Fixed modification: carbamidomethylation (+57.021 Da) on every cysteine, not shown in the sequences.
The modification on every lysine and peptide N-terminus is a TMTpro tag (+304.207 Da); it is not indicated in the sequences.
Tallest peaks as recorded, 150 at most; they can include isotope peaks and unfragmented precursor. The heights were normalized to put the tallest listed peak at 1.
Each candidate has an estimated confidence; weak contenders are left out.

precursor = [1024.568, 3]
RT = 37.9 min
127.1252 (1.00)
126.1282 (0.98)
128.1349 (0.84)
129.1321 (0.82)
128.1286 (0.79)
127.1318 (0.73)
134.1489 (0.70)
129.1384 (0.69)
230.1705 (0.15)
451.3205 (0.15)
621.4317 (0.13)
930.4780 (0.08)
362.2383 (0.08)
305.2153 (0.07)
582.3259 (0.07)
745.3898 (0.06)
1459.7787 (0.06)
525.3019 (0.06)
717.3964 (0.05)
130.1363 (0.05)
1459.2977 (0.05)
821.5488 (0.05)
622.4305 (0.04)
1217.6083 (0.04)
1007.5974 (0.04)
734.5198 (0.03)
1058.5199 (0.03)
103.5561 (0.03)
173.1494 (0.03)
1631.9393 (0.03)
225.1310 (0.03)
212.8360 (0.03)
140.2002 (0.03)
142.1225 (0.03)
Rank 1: GYGYGQGAGTLSTDKGESLGIK
Confidence: 0.99
Modified residues: only the fixed ones | Elemental formula: C117[13C]21H222N28[15N]6O43 | Monoisotopic mass: 3070.6757 Da | Share of listed intensity explained: 94% | Bond coverage: 11 of 21 | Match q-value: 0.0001 | Organism: Mus musculus
Assigned peaks: {"126.13": "tag reporter", "127.13": "tag reporter", "127.13": "tag reporter", "128.13": "tag reporter", "128.13": "tag reporter", "129.13": "tag reporter", "129.14": "tag reporter", "130.14": "tag reporter", "134.15": "tag reporter", "305.22": "tag ion", "362.24": "b1", "451.32": "y1", "525.30": "b2", "582.33": "b3", "621.43": "y3", "622.43": "y3 isotope", "717.40": "a4", "734.52": "y4", "745.39": "b4", "821.55": "y5", "930.48": "b6", "1007.60": "y7", "1058.52": "b8"}

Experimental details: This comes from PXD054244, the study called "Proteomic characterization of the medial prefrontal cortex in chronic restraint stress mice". The sample was prepared from Mus musculus. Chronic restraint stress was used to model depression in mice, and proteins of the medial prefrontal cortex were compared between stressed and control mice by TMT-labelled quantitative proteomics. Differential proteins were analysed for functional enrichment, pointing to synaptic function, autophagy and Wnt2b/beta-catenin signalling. Digestion protease: trypsin. Tandem mass spectra were obtained on Orbitrap Fusion Lumos.